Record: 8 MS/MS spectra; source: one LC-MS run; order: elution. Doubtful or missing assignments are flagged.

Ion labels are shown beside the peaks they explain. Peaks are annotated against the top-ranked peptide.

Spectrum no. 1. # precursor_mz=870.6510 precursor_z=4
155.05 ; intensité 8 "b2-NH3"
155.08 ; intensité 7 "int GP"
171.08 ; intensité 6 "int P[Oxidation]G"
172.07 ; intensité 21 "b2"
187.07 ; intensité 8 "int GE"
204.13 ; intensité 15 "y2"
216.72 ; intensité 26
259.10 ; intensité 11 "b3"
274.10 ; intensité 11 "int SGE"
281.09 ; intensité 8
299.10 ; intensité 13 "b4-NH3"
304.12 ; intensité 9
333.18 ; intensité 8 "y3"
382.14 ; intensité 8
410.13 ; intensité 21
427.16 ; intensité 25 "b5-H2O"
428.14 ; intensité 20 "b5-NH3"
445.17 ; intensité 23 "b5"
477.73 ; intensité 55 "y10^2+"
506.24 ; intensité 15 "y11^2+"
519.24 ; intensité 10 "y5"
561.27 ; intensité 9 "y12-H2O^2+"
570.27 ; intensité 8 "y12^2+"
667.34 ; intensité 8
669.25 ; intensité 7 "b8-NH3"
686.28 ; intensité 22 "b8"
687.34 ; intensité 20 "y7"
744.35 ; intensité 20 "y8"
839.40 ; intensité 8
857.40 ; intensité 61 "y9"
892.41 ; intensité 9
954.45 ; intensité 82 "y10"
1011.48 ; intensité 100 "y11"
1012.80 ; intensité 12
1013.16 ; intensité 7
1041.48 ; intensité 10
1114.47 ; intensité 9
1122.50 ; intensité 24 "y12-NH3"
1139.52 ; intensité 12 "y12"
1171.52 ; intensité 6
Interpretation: GNSGEP[Oxidation]GAP[Oxidation]GSKGDTGAKGEP[Oxidation]GP[Oxidation]TGIQGPP[Oxidation]GPAGEEGK, 0.40

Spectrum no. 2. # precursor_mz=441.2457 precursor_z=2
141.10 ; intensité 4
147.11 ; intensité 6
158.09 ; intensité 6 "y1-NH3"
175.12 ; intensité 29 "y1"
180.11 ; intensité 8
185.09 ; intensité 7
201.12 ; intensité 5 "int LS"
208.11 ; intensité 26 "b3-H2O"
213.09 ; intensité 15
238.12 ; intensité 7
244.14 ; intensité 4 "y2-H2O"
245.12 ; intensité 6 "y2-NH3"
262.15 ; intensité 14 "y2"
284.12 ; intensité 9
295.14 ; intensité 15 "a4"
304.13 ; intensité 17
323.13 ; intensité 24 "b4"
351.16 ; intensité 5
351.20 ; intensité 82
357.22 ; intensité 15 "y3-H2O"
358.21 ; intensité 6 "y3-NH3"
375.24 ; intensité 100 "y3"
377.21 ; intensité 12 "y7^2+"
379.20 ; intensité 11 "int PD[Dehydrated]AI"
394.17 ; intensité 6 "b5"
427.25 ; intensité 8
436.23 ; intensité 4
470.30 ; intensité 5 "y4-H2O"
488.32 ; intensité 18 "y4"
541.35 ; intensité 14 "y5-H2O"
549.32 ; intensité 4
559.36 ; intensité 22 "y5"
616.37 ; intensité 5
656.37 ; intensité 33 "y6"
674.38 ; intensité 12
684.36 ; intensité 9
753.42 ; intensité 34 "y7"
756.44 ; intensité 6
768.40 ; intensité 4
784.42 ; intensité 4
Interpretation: GAPD[Dehydrated]AILSR, 0.85
Formula: C38H64N12O12; Backbone bonds with an ion: 7 of 8

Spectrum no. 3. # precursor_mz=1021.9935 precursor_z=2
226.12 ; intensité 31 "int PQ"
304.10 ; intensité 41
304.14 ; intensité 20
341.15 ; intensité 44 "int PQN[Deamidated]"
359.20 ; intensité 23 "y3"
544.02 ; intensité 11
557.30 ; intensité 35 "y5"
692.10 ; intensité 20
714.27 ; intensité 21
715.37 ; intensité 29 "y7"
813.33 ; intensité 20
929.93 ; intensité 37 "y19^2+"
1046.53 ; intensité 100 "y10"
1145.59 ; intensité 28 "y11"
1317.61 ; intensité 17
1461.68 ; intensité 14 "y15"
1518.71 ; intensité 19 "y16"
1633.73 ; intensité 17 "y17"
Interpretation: LAPQN[Deamidated]GGSGDVPAYGTPTPSR, 0.90
Formula: C87H135N25O32; Backbone bonds with an ion: 9 of 20; Protein: Torsin-1A-interacting protein 1 (TOR1AIP1, F1N4E5); Residues: 32-52; Organism: Bos taurus

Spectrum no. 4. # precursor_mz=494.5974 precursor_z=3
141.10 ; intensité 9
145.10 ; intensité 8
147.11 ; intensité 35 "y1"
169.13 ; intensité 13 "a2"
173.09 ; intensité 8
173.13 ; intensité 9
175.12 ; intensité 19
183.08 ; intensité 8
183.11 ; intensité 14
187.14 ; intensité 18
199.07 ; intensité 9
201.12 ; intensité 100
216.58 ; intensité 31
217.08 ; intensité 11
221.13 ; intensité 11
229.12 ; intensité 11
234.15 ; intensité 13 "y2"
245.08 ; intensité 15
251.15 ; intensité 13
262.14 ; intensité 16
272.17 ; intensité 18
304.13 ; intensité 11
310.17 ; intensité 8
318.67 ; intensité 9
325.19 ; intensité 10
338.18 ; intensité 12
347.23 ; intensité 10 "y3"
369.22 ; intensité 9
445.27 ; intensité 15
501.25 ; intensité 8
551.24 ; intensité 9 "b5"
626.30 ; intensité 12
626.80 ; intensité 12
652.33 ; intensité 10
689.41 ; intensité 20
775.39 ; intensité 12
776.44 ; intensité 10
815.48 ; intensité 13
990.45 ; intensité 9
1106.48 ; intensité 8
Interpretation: PVGHC[Carbamidomethyl]LEAATVLSK, 0.85
Formula: C64H108N18O20S; Backbone bonds with an ion: 4 of 13; Protein: Pyruvate dehydrogenase E1 component subunit beta, mitochondrial (PDHB, P11966); Residues: 245-258; Organism: Bos taurus

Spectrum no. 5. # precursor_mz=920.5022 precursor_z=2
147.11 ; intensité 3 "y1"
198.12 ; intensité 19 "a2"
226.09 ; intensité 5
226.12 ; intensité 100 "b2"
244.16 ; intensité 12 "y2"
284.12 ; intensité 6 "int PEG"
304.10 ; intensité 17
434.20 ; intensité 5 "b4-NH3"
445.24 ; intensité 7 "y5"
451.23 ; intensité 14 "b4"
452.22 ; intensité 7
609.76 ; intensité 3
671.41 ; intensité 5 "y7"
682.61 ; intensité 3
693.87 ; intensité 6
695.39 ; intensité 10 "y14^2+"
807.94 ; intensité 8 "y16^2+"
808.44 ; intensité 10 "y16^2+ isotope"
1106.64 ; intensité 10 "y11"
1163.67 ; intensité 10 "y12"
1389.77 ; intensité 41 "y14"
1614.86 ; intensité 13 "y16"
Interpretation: PQPQPEGPPQLLLGGSPK, 0.90
Formula: C83H134N22O25; Backbone bonds with an ion: 8 of 17; Protein: Laminin subunit alpha-5 (LAMA5, A0A3Q1MA79); Residues: 3225-3242; Organism: Bos taurus

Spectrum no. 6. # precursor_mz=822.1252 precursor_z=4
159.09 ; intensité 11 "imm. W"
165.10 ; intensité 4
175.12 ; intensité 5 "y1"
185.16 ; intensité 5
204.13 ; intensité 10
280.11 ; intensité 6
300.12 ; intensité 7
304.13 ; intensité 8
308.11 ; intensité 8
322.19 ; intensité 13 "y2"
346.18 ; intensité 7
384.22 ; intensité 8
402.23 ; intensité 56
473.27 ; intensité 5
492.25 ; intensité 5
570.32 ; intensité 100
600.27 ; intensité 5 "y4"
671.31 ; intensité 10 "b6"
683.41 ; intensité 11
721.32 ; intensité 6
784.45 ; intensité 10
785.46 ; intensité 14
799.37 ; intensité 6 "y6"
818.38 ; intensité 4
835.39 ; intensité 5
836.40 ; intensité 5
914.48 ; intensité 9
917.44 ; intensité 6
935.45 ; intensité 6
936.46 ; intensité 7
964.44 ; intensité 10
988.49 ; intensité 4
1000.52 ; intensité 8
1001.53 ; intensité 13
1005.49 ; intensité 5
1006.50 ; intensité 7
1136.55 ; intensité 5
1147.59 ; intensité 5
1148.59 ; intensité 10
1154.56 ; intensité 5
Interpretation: KWDGSPVGSWDVSPQEHSDLMFQAYDFR isolated at M+1, 0.60

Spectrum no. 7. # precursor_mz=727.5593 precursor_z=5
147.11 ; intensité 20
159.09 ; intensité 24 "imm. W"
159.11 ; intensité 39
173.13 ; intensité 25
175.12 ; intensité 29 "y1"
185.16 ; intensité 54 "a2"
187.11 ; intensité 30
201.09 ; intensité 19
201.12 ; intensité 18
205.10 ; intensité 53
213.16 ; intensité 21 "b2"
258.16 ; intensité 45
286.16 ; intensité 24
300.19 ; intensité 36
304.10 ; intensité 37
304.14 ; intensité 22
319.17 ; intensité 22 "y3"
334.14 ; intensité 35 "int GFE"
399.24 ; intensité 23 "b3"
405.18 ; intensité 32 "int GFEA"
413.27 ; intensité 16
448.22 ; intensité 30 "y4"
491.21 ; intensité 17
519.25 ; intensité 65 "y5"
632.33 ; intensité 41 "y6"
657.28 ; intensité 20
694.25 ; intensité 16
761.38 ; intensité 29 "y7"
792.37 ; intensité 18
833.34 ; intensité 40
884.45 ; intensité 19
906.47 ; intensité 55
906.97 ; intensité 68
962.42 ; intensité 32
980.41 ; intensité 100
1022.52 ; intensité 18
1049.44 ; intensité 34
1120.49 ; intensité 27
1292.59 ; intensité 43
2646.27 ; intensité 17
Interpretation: LVWVPSELHGFEAAALRHEGDEEAEVELAESGR isolated at M+1, 0.90
Formula: C159H242N44O54; Backbone bonds with an ion: 8 of 32; Protein: Myosin heavy chain 14 (MYH14, A0AAA9S4Q7); Residues: 142-174; Organism: Bos taurus

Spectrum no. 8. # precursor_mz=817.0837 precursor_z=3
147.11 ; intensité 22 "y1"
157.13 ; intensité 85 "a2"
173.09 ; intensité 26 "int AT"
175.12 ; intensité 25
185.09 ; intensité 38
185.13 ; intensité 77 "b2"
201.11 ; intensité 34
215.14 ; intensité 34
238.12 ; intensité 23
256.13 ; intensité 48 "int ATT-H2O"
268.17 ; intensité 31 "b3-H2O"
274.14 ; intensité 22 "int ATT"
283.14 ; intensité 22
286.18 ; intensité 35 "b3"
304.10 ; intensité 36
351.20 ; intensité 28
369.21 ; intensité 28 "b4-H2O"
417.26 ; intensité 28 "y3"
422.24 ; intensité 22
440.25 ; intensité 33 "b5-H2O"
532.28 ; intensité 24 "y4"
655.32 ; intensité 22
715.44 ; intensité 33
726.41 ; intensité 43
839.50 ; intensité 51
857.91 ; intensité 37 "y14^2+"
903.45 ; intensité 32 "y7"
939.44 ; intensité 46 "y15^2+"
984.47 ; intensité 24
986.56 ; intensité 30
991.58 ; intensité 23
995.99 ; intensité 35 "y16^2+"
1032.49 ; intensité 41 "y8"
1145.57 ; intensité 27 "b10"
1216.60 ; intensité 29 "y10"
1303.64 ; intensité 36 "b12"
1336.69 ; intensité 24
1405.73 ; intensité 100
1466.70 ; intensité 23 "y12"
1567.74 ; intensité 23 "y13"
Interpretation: LATTALYFTYSALEEEIDRNK isolated at M+1, 0.99
Formula: C110H170N26O37; Backbone bonds with an ion: 15 of 20; Protein: heme oxygenase (biliverdin-producing) (HMOX2, F1MTY9); Residues: 89-109; Organism: Bos taurus

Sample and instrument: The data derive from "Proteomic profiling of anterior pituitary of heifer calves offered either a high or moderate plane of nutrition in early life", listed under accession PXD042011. Derived from Bos taurus. The study asks how an enhanced plane of nutrition in early life affects the anterior pituitary proteome of heifer calves. Calves were fed a high or moderate plane of nutrition from 3 to 21 weeks of age. Anterior pituitary tissue was then harvested for label-free proteomics. Frozen pituitary tissue was bead-homogenised and the protein extracted, then digested with the PreOmics iST kit. Label-free LC-MS/MS used an M-Class UPLC coupled to a Q Exactive HF-X in random order. Proteins were quantified with MaxQuant. Recorded for this sample: material: anterior pituitary; time: 21 weeks of age. Enzyme: trypsin. Fragmentation type: HCD.